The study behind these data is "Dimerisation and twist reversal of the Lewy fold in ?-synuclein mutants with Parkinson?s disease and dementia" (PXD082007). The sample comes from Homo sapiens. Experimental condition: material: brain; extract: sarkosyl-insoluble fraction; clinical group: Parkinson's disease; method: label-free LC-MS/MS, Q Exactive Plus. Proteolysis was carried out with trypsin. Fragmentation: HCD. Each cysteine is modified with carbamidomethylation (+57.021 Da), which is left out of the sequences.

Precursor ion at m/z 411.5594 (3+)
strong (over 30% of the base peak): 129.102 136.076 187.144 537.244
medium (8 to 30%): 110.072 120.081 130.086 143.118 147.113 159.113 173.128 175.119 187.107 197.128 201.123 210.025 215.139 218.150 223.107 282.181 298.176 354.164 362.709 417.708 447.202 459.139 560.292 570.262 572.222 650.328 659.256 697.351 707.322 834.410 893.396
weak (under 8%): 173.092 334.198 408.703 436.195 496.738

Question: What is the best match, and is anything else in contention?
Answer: {"LSVVHTNTYAK": "very strong, 99%"}

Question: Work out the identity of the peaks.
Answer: 147.113 -> y1+, 218.150 -> y2+, 697.351 -> y6+, 834.410 -> y7+, 417.708 -> y7++, 560.292 -> y10++, 201.123 -> b2+, 129.102 -> y1-H2O+, 130.086 -> y1-NH3+, 408.703 -> y7-H2O++, 282.181 -> b3-H2O+, 173.128 -> a2+, 159.113 -> internal SV-CO, 187.107 -> internal SV, 110.072 -> imm H, 136.076 -> imm Y

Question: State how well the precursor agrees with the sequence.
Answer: With a calculated m/z of 411.5593, the error comes to +0.2 ppm.

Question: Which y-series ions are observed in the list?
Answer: y1, y2, y6, y7 and y10.

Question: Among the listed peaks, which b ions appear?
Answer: b2.